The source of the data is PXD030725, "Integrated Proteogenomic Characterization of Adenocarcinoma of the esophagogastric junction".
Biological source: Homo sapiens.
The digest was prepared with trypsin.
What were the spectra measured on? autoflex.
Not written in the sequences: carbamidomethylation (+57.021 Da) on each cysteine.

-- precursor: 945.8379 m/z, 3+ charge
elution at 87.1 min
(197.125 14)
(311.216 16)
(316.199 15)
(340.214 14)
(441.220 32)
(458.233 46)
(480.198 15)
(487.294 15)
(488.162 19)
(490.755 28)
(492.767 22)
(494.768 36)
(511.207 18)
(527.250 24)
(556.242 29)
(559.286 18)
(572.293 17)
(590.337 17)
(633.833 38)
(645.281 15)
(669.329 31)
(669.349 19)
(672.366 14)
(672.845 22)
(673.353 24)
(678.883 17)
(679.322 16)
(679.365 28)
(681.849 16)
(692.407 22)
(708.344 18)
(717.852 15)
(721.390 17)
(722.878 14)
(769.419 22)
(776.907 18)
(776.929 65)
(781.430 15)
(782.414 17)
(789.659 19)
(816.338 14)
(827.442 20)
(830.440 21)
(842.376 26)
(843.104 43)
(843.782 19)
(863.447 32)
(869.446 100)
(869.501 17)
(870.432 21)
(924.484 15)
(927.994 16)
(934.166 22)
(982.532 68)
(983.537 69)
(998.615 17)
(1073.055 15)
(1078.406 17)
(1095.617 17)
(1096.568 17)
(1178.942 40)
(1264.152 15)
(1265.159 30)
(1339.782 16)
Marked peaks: 441.22 (y(3) +EHR), 556.24 (y(4) +N(deam)), 669.33 (y(5) +I), 782.41 (y(6) +L), 869.45 (y(7) +S), 982.53 (y(8) +L), 1095.62 (y(9) +I), 776.93 (y(14)++), 827.44 (y(15)++ +T), 197.13 (b(2) +VP), 692.41 (b(6)), 983.54 (y(8) isotope)
Interpretation: VPIPWVSGTSASTPVFGGILSLIN(deam)EHR (90%)
Bond coverage: 11 of 26
Taxon: Homo sapiens
Residues whose order the peaks leave open: V1-P2, I3-V6, S7-S12, P14-G18, E25-R27